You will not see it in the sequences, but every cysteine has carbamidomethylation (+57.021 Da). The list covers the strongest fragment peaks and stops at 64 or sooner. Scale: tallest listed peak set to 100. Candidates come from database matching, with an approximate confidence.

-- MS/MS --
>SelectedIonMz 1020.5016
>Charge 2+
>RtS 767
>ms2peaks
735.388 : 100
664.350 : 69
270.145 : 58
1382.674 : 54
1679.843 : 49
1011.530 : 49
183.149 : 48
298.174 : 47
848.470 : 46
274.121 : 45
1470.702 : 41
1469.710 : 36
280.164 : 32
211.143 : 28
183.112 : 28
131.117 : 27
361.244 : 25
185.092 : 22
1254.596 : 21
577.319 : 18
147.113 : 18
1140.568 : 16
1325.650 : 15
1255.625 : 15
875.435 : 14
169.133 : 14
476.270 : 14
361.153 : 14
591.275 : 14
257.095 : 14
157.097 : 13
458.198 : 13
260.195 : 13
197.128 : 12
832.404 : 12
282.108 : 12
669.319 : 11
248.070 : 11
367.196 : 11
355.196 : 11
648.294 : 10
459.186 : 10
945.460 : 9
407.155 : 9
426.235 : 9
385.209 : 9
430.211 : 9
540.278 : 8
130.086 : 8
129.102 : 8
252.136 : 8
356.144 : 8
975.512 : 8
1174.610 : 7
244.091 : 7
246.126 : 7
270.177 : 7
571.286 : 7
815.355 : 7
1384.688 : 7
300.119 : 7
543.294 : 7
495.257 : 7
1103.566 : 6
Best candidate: ICSPLSGANEYIASTDTLK (confident)
Theoretical neutral mass: 2038.9881 Da | Mass error: +0.3 ppm | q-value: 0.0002 | Precursor neutral mass: 2038.989 Da | Order taken from the database: I1-C2, P4-L5, A8-N9
Explained peaks: 147.113: y1, 260.195: y2, 361.244: y3, 476.270: y4, 577.319: y5, 664.350: y6, 735.388: y7, 848.470: y8, 1011.530: y9, 1140.568: y10, 1325.650: y12, 1382.674: y13, 1469.710: y14, 1679.843: y16, 274.121: b2, 361.153: b3, 571.286: b5, 129.102: y1-H2O, 130.086: y1-NH3, 875.435: y17-NH3(2+), 246.126: a2, 543.294: a5, 157.097: SP-CO internal, 183.149: PL-CO internal, 185.092: SP internal, 211.143: PL internal, 244.091: NE internal, 248.070: CS internal, 280.164: SPL-H2O internal, 298.174: SPL internal, 355.196: PLSG internal, 385.209: SPLS internal, 407.155: NEY internal, 426.235: PLSGA internal, 540.278: PLSGAN internal, 1470.702: y14 iso1

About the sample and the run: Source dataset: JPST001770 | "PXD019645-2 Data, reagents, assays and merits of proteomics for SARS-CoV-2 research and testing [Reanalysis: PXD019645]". Peptides were produced with trypsin as the protease. Data acquired on Orbitrap Fusion Lumos.